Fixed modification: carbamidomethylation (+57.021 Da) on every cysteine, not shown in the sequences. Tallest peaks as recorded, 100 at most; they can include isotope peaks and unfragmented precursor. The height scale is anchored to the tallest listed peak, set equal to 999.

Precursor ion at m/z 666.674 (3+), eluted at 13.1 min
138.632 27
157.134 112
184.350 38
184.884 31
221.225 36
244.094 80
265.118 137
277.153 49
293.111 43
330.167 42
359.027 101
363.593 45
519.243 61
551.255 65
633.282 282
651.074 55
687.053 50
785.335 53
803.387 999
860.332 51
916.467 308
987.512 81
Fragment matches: y4 519.243 | y5 +N 633.282 | y7 +GI 803.387 | y8 +L 916.467 | y9 +A 987.512 | b2 +EY 293.111 | b6 785.335 | b4-H2O 551.255 | a2 265.118 | NE internal 244.094 | YL internal 277.153 | LTD internal 330.167
Proposed peptides:
* EYYLTDLIALGINENEK, probability 90%
Modifications: none | Elemental formula: C90H140N20O31 | Calculated monoisotopic mass: 1996.9993 Da | Intensity explained: 80% | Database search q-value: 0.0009 | Protein: Bifunctional protein GlmU (glmU, A0A7G1HQR3) | Protein positions: 193-209 | Protein's organism: Helicobacter pylori | Observed mass: 1997.000 Da

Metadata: Experimental condition: organism: Helicobacter pylori. Digest: trypsin.